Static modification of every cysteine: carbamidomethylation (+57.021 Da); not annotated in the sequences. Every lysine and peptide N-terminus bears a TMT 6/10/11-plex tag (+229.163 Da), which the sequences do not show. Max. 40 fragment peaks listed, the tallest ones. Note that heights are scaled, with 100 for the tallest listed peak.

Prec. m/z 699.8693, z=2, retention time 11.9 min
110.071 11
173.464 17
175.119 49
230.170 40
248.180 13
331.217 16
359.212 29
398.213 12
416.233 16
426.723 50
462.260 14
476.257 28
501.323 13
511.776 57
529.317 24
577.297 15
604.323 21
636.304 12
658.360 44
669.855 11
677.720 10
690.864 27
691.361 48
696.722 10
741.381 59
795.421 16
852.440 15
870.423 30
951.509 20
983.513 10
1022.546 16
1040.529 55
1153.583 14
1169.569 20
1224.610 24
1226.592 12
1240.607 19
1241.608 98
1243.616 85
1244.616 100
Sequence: EGIEHGVAMAR
Est. probability: 99%
Alternative assignments: none close
Modifications: only the fixed ones
Chemical formula: C56[13C]4H100N17[15N]O18S
Monoisotopic mass: 1397.7288 Da
Error: -3.4 ppm
Bonds covered: 10 of 10
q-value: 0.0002
Taxon: Chaetomium thermophilum
Neutral mass: 1397.724 Da
Marked peaks: imm. H = 110.071 | y1 = 175.119 | tag ion = 230.170 | a1 = 331.217 | b1 = 359.212 | b5++ = 398.213 | b2 = 416.233 | b6++ = 426.723 | b7++ = 476.257 | a3 = 501.323 | b8++ = 511.776 | b3 = 529.317 | b9++ = 577.297 | y6 = 604.323 | b4 = 658.360 | precursor-H2O++ = 690.864 | precursor-NH3++ = 691.361 | y7 = 741.381 | b5 = 795.421 | b6 = 852.440 | y8 = 870.423 | b7 = 951.509 | y9 = 983.513 | b8 = 1022.546 | y10 = 1040.529 | b9 = 1153.583

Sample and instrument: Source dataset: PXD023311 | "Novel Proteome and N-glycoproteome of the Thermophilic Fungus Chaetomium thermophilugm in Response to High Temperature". Taxonomy: Thermochaetoides thermophila. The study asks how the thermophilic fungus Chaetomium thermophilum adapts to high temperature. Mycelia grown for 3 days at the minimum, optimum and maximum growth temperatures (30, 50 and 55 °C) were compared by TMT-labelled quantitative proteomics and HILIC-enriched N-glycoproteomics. Sample details: strain: CGMCC 3.17990; material: mycelium; medium: CCM medium; time: 3 days growth; temperature: 30, 50 and 55 °C mixed in one TMT set; fraction: 10. Protease for the digest: trypsin. The peptide ions were fragmented by HCD; the mass spectrometer was Q Exactive Plus.